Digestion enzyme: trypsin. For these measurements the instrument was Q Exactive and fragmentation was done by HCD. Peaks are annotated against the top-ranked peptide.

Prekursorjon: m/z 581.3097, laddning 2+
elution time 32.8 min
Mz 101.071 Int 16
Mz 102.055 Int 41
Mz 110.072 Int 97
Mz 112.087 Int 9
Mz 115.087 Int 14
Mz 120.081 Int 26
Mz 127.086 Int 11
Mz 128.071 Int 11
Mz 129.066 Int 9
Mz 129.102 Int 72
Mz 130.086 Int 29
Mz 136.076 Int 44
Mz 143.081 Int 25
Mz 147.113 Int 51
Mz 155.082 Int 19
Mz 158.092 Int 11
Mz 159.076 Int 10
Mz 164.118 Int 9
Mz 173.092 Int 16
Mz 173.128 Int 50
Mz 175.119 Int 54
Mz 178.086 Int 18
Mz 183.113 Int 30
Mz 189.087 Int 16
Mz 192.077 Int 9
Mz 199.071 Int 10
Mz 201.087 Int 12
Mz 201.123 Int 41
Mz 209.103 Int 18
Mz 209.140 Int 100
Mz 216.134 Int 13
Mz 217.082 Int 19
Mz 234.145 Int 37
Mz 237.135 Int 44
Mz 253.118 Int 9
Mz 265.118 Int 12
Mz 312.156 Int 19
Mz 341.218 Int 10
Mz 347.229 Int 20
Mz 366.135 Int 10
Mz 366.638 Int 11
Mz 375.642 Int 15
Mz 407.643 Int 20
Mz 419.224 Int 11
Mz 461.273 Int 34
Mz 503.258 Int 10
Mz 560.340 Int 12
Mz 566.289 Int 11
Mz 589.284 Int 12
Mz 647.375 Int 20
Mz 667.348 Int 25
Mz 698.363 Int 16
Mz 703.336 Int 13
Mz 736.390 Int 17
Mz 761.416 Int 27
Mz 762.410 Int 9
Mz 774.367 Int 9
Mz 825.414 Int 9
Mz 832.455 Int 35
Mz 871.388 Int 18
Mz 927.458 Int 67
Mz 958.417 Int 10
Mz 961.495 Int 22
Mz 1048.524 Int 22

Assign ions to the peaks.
{"102.055": "imm. E", "129.102": "y1-H2O", "130.086": "y1-NH3", "147.113": "y1", "173.128": "a2", "183.113": "b2-H2O", "201.123": "b2", "216.134": "y2-H2O", "234.145": "y2", "312.156": "b3-H2O", "347.229": "y3", "461.273": "y4", "560.340": "y5", "647.375": "y6", "761.416": "y7", "832.455": "y8", "961.495": "y9", "1048.524": "y10"}

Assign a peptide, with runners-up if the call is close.
  LSEANSVNLSK | secure